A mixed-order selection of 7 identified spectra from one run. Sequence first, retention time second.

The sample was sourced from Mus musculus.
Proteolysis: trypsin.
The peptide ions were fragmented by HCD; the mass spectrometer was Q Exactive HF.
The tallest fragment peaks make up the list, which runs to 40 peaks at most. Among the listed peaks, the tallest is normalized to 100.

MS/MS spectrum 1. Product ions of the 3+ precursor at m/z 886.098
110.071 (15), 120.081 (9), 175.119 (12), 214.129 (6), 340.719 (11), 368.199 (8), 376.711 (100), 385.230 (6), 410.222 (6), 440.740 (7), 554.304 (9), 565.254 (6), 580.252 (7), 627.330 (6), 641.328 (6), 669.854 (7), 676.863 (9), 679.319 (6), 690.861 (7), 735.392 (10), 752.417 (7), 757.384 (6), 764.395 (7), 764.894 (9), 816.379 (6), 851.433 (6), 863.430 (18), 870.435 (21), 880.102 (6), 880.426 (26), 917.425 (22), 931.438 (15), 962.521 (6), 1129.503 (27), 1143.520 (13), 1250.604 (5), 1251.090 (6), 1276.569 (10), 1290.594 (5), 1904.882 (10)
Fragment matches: 175.119 y1; 580.252 y5; 679.319 y6; 816.379 y7; 917.425 y8; 1129.503 y10; 565.254 y10^2; 1276.569 y11; 1904.882 y16; 1250.604 y22^2; 214.129 b2; 752.417 b7; 376.711 b7^2; 440.740 b8^2; 554.304 b10^2; 641.328 b11^2; 690.861 b12^2; 764.395 b13^2; 870.435 b15^2; 410.222 b4-NH3; 735.392 b7-NH3; 368.199 b7-NH3^2; 962.521 b9-NH3; 880.102 precursor-H2O^3; 880.426 precursor-NH3^3; 110.071 imm H; 120.081 imm F; 764.894 b13^2 13C
Assignment: RGGRPLDQVQC(pam)VFPDTHVAC(cam)SSR (prob. 0.90)
tR = 17.6 min

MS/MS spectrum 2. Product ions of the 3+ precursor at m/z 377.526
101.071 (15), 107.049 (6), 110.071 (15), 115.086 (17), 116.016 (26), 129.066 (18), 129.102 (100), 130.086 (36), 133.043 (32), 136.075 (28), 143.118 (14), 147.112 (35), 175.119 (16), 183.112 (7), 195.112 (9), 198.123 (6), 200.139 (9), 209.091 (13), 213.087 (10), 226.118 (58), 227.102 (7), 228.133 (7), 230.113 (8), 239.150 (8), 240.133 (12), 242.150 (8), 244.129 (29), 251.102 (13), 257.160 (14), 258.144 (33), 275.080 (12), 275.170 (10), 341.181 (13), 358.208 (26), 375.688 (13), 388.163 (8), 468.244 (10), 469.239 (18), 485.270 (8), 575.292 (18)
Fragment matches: 147.112 y1; 275.170 y2; 244.129 b2; 341.181 b3; 469.239 b4; 129.102 y1-H2O; 130.086 y1-NH3; 257.160 y2-H2O; 258.144 y2-NH3; 485.270 y4-NH3; 226.118 b2-H2O; 227.102 b2-NH3; 388.163 int C(cam)NL; 101.071 imm Q; 133.043 imm C(cam)
Assignment: KDPQC(cam)NLQK (prob. 0.99)
tR = 10.3 min

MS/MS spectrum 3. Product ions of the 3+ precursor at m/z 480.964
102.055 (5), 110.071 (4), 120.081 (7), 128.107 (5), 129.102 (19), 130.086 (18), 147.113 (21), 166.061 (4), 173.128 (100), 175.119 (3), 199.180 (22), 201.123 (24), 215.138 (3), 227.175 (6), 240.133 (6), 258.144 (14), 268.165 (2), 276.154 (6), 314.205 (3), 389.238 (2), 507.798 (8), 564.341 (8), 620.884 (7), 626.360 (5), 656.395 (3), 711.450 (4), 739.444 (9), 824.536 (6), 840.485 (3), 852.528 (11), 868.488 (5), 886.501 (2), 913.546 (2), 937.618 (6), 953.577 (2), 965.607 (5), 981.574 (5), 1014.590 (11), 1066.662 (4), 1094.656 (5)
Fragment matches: 147.113 y1; 276.154 y2; 389.238 y3; 656.395 y6; 913.546 y8; 1014.590 y9; 507.798 y9^2; 564.341 y10^2; 620.884 y11^2; 201.123 b2; 314.205 b3; 129.102 y1-H2O; 130.086 y1-NH3; 258.144 y2-H2O; 173.128 a2; 199.180 int LL-CO; 215.138 int IT; 227.175 int LL; 268.165 int PVA; 102.055 imm E
Assignment: SLLITTRPVALEK (prob. 0.99)
tR = 19.9 min

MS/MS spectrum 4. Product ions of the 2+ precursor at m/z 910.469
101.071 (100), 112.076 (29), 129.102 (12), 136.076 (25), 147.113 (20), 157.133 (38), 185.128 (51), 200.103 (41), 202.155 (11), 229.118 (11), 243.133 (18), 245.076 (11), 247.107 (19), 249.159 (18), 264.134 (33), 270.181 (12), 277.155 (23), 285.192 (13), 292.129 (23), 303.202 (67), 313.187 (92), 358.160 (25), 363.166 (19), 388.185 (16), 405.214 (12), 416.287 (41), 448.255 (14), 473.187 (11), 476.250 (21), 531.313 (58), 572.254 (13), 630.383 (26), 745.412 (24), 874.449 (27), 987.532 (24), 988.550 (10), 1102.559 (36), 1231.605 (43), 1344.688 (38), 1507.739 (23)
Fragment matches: 147.113 y1; 303.202 y2; 416.287 y3; 531.313 y4; 630.383 y5; 745.412 y6; 874.449 y7; 987.532 y8; 1102.559 y9; 1231.605 y10; 1344.688 y11; 1507.739 y12; 185.128 b2; 313.187 b3; 476.250 b4; 129.102 y1-H2O; 157.133 a2; 285.192 a3; 448.255 a4; 200.103 int AQ; 229.118 int DL; 243.133 int LE; 245.076 int ED; 249.159 int YL-CO; 264.134 int QY-CO; 270.181 int LK(fo); 277.155 int YL; 292.129 int QY; 358.160 int LED; 363.166 int AQY; 405.214 int QYL; 473.187 int DLED; 101.071 imm Q; 136.076 imm Y
Assignment: LAQYLEDLEDVDLK(fo)K (prob. 0.90)
tR = 24.4 min

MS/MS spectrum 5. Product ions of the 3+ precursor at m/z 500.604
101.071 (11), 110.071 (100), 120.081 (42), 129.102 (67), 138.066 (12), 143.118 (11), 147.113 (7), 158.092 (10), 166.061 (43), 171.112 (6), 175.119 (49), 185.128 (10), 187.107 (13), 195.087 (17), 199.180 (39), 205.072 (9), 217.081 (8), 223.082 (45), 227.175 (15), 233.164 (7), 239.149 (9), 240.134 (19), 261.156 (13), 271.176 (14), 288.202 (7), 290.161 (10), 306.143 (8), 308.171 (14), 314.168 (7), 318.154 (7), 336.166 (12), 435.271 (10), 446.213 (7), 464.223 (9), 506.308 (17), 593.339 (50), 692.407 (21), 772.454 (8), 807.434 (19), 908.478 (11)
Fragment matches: 175.119 y1; 288.202 y2; 435.271 y3; 506.308 y4; 593.339 y5; 692.407 y6; 807.434 y7; 908.478 y8; 166.061 b1; 223.082 b2; 336.166 b3; 464.223 b4; 158.092 y1-NH3; 271.176 y2-NH3; 205.072 b2-H2O; 318.154 b3-H2O; 446.213 b4-H2O; 138.066 a1; 195.087 a2; 308.171 a3; 143.118 int GL-CO; 171.112 int GL; 187.107 int VS; 217.081 int TD; 306.143 int SAF; 101.071 imm Q; 110.071 imm H; 120.081 imm F
Assignment: (fo)-HGLQKTDVSAFLR (prob. 0.85)
tR = 19.9 min

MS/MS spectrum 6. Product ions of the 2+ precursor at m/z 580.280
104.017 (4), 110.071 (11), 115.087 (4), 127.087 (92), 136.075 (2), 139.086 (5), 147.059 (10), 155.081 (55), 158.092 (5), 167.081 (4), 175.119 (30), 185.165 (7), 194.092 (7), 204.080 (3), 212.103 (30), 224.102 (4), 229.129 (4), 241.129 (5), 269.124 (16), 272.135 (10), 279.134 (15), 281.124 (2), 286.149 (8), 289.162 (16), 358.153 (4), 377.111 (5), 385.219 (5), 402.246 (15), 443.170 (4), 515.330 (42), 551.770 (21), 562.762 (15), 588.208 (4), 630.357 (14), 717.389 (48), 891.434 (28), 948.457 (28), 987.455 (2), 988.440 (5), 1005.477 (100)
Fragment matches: 175.119 y1; 289.162 y2; 402.246 y3; 515.330 y4; 630.357 y5; 717.389 y6; 891.434 y7; 948.457 y8; 1005.477 y9; 551.770 y10^2; 155.081 b2; 212.103 b3; 269.124 b4; 443.170 b5; 158.092 y1-NH3; 272.135 y2-NH3; 385.219 y3-NH3; 194.092 b3-H2O; 127.087 a2; 241.129 a4; 377.111 int C(pam)SD; 588.208 int PGGC(pam)SD
Assignment: GPGGC(pam)SDLLNR (prob. 0.90)
tR = 15.3 min

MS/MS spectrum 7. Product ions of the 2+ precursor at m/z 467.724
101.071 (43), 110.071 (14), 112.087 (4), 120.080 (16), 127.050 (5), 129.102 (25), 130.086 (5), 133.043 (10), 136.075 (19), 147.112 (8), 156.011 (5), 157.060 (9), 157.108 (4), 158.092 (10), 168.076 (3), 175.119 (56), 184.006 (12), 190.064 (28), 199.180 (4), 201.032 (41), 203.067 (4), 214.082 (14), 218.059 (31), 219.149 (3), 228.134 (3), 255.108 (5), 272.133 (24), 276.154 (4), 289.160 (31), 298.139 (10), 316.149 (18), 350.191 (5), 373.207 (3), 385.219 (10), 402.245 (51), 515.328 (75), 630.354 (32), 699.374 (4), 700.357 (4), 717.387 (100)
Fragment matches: 175.119 y1; 289.160 y2; 402.245 y3; 515.328 y4; 630.354 y5; 717.387 y6; 218.059 b2; 157.108 y1-H2O; 158.092 y1-NH3; 272.133 y2-NH3; 385.219 y3-NH3; 699.374 y6-H2O; 700.357 y6-NH3; 350.191 y6-H2O^2; 190.064 a2; 203.067 int SD; 228.134 int LN; 298.139 int SDL-H2O; 316.149 int SDL; 112.087 imm R-NH3; 133.043 imm C(cam)
Assignment: GC(cam)SDLLNR (prob. 0.99)
tR = 14.4 min